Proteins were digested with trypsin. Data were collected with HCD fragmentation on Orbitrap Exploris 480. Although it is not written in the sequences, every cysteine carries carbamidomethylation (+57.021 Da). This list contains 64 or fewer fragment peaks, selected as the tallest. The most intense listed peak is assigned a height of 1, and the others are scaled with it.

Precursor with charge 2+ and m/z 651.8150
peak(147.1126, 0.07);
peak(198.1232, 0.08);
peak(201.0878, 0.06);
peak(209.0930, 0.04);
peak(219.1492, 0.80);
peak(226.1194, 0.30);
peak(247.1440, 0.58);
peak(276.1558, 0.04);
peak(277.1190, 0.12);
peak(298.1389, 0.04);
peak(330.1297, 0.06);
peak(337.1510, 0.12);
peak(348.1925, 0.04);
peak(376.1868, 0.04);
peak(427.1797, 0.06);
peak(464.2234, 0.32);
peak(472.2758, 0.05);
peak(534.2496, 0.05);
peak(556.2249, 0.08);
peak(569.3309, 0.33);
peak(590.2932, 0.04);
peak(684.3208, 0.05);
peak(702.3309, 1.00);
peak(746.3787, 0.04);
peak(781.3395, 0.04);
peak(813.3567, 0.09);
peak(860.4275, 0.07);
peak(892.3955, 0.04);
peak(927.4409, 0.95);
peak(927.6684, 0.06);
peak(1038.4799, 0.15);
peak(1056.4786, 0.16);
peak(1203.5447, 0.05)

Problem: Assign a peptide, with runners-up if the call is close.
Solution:
#1 VFEPQPAEEEK, very strong

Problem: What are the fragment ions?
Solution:
147.11 y1
198.12 internal PQ-CO
201.09 internal AE
219.15 a2
226.12 internal PQ
247.14 b2
276.16 y2
277.12 internal FE
298.14 internal PAE
330.13 internal AEE
348.19 a3
376.19 b3
427.18 internal PAEE
464.22 y8(2+)
556.22 internal PAEEE
684.32 y6-H2O
702.33 y6
813.36 y7-NH3
927.44 y8
1038.48 y9-H2O
1056.48 y9
1203.54 y10